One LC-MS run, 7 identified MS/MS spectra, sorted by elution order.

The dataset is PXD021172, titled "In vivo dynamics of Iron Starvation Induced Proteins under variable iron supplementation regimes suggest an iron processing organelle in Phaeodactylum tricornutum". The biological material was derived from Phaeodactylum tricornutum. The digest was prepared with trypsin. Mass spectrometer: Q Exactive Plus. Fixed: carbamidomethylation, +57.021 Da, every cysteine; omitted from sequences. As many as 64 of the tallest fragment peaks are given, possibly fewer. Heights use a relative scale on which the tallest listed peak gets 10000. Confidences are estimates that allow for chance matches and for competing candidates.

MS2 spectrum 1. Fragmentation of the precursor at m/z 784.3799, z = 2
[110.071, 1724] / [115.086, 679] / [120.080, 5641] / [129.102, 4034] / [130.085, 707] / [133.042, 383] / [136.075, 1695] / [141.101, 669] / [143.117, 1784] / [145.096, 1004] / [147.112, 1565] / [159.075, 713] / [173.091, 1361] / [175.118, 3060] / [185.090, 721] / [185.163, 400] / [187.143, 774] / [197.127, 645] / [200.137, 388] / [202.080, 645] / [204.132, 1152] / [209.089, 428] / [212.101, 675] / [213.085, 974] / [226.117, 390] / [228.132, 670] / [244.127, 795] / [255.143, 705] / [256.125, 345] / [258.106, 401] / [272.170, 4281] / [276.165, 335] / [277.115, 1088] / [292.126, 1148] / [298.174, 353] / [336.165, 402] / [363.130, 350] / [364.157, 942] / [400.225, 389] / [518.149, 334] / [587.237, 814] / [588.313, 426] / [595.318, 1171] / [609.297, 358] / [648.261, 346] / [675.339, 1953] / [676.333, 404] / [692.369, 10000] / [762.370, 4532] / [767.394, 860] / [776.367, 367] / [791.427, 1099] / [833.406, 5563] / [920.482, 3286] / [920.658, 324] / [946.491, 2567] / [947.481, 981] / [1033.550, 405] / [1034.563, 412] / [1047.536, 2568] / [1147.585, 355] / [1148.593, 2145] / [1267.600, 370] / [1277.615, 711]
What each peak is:
175.118 → y1 +R
272.170 → y2 +P
595.318 → y5 +PPE
692.369 → y6 +P
791.427 → y7 +V
920.482 → y8 +E
1033.550 → y9 +I
648.261 → b6
255.143 → y2-17
675.339 → y6-17
1277.615 → y11-17
518.149 → b5-17
363.130 → TM[+15.9949]N internal
Possible peptides:
1. GDTM[+15.9949]NIEVPPPEPR | 90%
Mass error: +6.7 ppm
Cleavages seen: 7 of 13
Protein's organism: Phaeodactylum tricornutum

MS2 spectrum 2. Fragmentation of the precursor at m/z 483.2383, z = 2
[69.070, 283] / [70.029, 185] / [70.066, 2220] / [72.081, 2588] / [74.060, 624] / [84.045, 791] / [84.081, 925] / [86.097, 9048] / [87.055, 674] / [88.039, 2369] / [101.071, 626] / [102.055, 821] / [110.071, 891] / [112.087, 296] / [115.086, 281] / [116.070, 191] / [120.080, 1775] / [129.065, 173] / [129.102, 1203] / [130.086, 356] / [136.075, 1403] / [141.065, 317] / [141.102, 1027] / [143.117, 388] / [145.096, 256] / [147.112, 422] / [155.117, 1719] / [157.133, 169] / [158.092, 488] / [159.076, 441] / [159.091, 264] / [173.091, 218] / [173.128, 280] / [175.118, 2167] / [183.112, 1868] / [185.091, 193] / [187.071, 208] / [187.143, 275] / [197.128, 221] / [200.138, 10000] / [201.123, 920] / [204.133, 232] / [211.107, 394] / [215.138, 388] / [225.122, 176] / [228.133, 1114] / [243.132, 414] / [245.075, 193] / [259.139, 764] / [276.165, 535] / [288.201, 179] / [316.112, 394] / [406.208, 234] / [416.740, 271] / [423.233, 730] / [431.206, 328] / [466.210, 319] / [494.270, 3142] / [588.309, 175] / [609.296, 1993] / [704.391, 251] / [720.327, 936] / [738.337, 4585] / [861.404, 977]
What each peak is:
175.118 → y1 +R
276.165 → y2 +T
423.233 → y3 +F
494.270 → y4 +A
609.296 → y5 +D
738.337 → y6 +E
228.133 → b2 +NI
158.092 → y1-17
259.139 → y2-17
406.208 → y3-17
720.327 → y6-18
211.107 → b2-17
87.055 → a1
200.138 → a2
159.076 → DA-28 internal
187.071 → DA internal
215.138 → IE-28 internal
225.122 → IE-18 internal
243.132 → IE internal
245.075 → ED internal
316.112 → EDA internal
74.060 → imm(T)
84.045 → imm(E-18)
86.097 → imm(L/I)
88.039 → imm(D)
102.055 → imm(E)
112.087 → imm(R-17)
120.080 → imm(F)
Possible peptides:
1. NIEDAFTR | 99%
Mass error: +0.7 ppm
Cleavages seen: 6 of 7
Protein's organism: Phaeodactylum tricornutum

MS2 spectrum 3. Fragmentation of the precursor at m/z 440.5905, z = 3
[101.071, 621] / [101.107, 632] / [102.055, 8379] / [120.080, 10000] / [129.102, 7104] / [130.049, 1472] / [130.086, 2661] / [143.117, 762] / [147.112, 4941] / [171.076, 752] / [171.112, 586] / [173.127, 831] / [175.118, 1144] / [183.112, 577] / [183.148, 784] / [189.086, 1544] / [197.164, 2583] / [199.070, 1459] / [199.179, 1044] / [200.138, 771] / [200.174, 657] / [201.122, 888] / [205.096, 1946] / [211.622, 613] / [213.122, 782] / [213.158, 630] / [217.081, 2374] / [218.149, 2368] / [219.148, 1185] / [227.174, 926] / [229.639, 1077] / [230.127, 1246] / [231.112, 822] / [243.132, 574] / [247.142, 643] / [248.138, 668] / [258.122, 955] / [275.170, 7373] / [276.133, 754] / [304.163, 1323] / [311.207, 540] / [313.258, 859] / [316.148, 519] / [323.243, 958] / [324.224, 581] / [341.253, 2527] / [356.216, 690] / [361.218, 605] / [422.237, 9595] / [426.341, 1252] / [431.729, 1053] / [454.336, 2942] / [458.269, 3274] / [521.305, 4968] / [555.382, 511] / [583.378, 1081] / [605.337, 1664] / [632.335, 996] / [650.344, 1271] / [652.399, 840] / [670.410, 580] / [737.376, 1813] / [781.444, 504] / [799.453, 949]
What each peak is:
147.112 → y1 +K
218.149 → y2 +A
275.170 → y3 +G
422.237 → y4 +F
211.622 → y4(2+)
521.305 → y5 +V
650.344 → y6 +E
737.376 → y7 +S
341.253 → b3 +KVL
454.336 → b4 +L
583.378 → b5 +E
670.410 → b6 +S
799.453 → b7 +E
129.102 → y1-18
130.086 → y1-17
200.138 → y2-18
201.122 → y2-17
632.335 → y6-18
323.243 → b3-18
324.224 → b3-17
652.399 → b6-18
781.444 → b7-18
101.107 → a1
200.174 → a2
313.258 → a3
426.341 → a4
555.382 → a5
189.086 → ES-28 internal
199.070 → ES-18 internal
199.179 → LL-28 internal
205.096 → FG internal
213.158 → VL internal
217.081 → ES internal
219.148 → VF-28 internal
227.174 → LL internal
243.132 → LE internal
247.142 → VF internal
276.133 → FGA internal
304.163 → VFG internal
316.148 → SEV internal
356.216 → LLE internal
102.055 → imm(E)
120.080 → imm(F)
Possible peptides:
1. KVLLESEVFGAK | 99%
Mass error: +0.0 ppm
Cleavages seen: 9 of 11
Protein's organism: Phaeodactylum tricornutum

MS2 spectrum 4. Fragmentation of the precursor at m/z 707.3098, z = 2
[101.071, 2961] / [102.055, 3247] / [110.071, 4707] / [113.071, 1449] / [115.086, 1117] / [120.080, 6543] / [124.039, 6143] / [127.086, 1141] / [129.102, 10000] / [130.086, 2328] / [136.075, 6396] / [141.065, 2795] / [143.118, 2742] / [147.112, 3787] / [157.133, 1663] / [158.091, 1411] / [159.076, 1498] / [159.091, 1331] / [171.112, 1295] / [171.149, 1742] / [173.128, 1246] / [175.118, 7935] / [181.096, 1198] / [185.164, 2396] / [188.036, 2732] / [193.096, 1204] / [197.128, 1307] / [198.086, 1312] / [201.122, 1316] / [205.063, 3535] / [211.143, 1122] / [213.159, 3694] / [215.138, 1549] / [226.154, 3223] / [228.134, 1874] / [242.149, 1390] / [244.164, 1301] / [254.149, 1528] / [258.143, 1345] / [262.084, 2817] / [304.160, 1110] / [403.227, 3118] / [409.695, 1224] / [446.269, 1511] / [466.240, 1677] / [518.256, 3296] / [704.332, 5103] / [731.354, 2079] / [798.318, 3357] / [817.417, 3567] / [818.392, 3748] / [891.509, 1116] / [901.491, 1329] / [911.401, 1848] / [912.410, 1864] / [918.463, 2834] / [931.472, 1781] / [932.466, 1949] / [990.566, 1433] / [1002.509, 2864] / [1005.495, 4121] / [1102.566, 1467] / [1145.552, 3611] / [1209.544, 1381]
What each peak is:
175.118 → y1 +R
304.160 → y2 +E
403.227 → y3 +V
518.256 → y4 +D
704.332 → y5 +W
817.417 → y6 +L
918.463 → y7 +T
1005.495 → y8 +S
1209.544 → y10 +GM[+15.9949]
205.063 → b2 +GM[+15.9949]
262.084 → b3 +G
158.091 → y1-17
1145.552 → y10-64
141.065 → b2-64
198.086 → b3-64
102.055 → imm(E)
159.091 → imm(W)
Possible peptides:
1. GM[+15.9949]GM[+15.9949]STLWDVER | 99%
Mass error: -1.0 ppm
Cleavages seen: 10 of 11
Protein's organism: Phaeodactylum tricornutum

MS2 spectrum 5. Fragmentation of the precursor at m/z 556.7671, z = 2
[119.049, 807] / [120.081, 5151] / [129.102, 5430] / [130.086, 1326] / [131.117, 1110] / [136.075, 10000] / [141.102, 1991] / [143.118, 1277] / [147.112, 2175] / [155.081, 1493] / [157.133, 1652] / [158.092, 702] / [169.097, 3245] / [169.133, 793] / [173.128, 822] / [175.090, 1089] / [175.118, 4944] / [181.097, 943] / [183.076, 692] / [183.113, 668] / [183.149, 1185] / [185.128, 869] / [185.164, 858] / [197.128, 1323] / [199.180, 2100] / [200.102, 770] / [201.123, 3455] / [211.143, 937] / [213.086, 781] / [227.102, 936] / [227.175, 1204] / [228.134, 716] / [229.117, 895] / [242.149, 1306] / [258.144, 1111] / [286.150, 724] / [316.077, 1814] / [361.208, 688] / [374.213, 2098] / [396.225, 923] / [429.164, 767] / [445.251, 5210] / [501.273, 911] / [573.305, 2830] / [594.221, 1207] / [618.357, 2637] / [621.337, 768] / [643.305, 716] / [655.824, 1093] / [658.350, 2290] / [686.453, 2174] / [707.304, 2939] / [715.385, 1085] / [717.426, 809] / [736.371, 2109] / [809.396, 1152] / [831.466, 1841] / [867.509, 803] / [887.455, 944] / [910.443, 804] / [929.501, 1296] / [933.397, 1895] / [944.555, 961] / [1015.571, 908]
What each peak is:
175.118 → y1 +R
621.337 → y5
809.396 → y7 +GM
910.443 → y8 +T
158.092 → y1-17
175.090 → a2
120.081 → imm(F)
Possible peptides:
1. MATGMAEFVR | 90%
Mass error: +3.8 ppm
Cleavages seen: 4 of 9
Protein's organism: Phaeodactylum tricornutum

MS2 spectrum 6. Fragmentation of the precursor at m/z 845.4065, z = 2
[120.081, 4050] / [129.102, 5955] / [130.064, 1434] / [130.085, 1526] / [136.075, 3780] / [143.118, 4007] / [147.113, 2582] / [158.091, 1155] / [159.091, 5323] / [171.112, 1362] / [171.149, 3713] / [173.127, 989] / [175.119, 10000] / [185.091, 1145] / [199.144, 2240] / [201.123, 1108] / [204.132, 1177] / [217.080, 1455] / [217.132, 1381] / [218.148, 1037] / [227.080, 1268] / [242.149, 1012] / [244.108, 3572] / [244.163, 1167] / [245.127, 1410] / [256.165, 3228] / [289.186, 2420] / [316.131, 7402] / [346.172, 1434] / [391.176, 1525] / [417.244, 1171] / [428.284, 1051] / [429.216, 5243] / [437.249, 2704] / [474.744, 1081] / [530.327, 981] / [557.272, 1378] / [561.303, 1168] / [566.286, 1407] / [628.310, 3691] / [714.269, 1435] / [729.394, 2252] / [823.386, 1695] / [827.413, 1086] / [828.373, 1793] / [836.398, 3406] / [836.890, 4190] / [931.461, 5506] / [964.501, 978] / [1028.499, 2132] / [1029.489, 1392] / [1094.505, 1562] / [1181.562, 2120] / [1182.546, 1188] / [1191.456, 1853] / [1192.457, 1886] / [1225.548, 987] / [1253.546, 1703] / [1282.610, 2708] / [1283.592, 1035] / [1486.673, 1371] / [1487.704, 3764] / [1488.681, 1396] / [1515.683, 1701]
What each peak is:
175.119 → y1 +R
437.249 → y3 +YV
566.286 → y4 +E
474.744 → y7(2+) +PRE
244.108 → b2 +WG
391.176 → b3 +F
1253.546 → b10
1515.683 → b12 +YV
158.091 → y1-17
931.461 → y7-17
1181.562 → y9-17
1282.610 → y10-17
1486.673 → y12-17
836.398 → p-18(2+)
836.890 → p-17(2+)
120.081 → imm(F)
136.075 → imm(Y)
159.091 → imm(W)
Possible peptides:
1. WGFTSYPREEYVR | 99%
Mass error: +2.2 ppm
Cleavages seen: 6 of 12
Protein's organism: Phaeodactylum tricornutum

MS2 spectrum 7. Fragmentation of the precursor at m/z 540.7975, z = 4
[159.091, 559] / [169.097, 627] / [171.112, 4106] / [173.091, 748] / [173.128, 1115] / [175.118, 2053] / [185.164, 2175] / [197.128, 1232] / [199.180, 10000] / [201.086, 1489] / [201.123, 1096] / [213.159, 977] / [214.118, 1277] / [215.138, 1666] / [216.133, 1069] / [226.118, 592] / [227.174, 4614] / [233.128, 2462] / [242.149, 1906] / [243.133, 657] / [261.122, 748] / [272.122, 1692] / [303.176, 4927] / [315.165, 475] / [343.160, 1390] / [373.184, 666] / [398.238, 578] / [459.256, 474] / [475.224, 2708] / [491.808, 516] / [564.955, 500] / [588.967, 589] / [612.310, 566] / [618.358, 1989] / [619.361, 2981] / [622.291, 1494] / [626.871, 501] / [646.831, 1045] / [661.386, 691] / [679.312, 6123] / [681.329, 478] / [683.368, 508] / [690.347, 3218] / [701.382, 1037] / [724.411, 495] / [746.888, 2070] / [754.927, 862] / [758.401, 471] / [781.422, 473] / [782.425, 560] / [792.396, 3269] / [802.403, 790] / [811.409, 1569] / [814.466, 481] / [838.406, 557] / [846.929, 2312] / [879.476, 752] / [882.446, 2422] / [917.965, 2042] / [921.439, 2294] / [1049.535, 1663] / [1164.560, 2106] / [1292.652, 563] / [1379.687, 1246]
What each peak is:
175.118 → y1 +R
303.176 → y3 +GA
475.224 → y5 +GD
622.291 → y6 +F
679.312 → y7 +G
792.396 → y8 +L
921.439 → y9 +E
1049.535 → y10 +K
1164.560 → y11 +D
1292.652 → y12 +K
646.831 → y12(2+)
1379.687 → y13 +S
690.347 → y13(2+)
746.888 → y14(2+) +I
811.409 → y15(2+) +E
846.929 → y16(2+) +A
564.955 → y16(3+)
882.446 → y17(2+) +A
917.965 → y18(2+) +A
612.310 → y18(3+)
227.174 → b2 +LL
802.403 → y15-18(2+)
199.180 → a2
171.112 → VA internal
173.091 → AE-28 internal
173.128 → IS-28 internal
185.164 → LV-28 internal
201.086 → AE internal
201.123 → IS internal
213.159 → LV internal
214.118 → AAA internal
215.138 → EI-28 internal
216.133 → SK internal
242.149 → VAA internal
243.133 → EI internal
272.122 → AAE internal
343.160 → AAAE internal
459.256 → SKDK internal
Possible peptides:
1. LLVAAAEISKDKELGFGDGAR | 99%
Mass error: +1.0 ppm
Cleavages seen: 17 of 20
Protein's organism: Phaeodactylum tricornutum